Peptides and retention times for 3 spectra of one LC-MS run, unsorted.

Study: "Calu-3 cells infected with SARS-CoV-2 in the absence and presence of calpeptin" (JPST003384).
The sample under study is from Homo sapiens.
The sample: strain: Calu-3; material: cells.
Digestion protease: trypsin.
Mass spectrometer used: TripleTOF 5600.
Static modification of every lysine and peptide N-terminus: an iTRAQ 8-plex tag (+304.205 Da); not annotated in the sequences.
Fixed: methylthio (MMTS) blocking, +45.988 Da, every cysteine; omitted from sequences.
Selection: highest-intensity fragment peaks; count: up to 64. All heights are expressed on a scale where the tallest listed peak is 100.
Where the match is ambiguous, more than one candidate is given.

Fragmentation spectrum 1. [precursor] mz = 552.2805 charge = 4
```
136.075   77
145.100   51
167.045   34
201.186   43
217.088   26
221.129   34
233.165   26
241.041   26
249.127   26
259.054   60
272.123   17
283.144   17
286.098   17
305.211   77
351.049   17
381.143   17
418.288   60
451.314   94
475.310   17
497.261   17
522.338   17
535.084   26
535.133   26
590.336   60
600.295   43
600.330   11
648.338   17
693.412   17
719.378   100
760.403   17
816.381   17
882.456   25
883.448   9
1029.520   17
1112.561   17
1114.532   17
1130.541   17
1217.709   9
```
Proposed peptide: IGDEYFTFITDCK
Match confidence: very high, 99%
Matched peaks: 136.075: immonium Y, 305.211: cleaved tag, 418.288: b1, 451.314: y1, 475.310: b2, 590.336: b3, 719.378: b4, 816.381: y4, 882.456: b5, 1029.520: b6, 1112.561: b7-H2O, 1130.541: b7
tR = 61.9 min

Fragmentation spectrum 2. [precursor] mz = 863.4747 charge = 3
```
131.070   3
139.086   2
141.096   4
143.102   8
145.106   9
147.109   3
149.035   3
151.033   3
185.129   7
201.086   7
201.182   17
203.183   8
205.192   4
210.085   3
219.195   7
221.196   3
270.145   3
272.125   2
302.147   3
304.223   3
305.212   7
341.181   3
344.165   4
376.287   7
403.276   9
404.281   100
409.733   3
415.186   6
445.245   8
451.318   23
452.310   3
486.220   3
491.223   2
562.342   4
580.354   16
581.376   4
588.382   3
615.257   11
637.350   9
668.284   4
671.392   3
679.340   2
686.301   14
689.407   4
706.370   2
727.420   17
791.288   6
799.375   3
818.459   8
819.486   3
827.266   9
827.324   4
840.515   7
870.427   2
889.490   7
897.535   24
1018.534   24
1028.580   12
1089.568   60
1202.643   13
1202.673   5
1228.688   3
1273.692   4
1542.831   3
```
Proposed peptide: VPSTEAEALASSLMGLFEK
Match confidence: very high, 99%
Matched peaks: 185.129: internal AL, 201.086: internal EA, 272.125: internal AEA, 305.212: cleaved tag, 376.287: a1, 404.281: b1, 451.318: y1, 486.220: internal PSTEA, 562.342: y2-H2O, 580.354: y2, 615.257: internal PSTEAE, 671.392: b4-H2O, 689.407: b4, 727.420: y3, 818.459: b5, 840.515: y4, 889.490: b6, 897.535: y5, 1018.534: b7, 1028.580: y6, 1089.568: b8, 1202.643: b9, 1228.688: y8, 1273.692: b10, 1542.831: b13-H2O
tR = 72.0 min

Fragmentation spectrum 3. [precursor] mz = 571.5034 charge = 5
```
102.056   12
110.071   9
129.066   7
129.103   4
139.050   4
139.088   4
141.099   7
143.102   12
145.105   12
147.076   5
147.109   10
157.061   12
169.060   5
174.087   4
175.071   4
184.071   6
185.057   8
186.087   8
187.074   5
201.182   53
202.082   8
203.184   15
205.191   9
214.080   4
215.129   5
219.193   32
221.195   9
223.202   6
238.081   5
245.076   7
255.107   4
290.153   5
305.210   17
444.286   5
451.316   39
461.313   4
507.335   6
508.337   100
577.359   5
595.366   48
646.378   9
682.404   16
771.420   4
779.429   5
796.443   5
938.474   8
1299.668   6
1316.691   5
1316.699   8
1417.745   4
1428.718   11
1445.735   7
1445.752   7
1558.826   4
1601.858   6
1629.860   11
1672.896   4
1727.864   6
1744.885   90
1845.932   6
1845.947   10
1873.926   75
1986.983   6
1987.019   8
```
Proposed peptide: RQAQQERDELADEIANSSGK
Match confidence: very high, 99%
Matched peaks: 102.056: immonium E, 147.076: internal SS-CO, 157.061: internal SS-H2O, 174.087: internal NS-CO, 175.071: internal SS, 184.071: internal NS-H2O, 186.087: internal AN, 202.082: internal NS, 245.076: internal DE, 305.210: cleaved tag, 451.316: y1, 461.313: b1, 508.337: y2, 577.359: y3-H2O, 595.366: y3, 682.404: y4, 779.429: y5-NH3, 796.443: y5, 1299.668: b8-NH3, 1316.699: b8, 1417.745: a9, 1428.718: b9-NH3, 1445.735: b9, 1558.826: b10, 1601.858: a11, 1629.860: b11, 1727.864: b12-NH3, 1744.885: b12, 1845.932: a13, 1873.926: b13, 1987.019: b14
tR = 37.8 min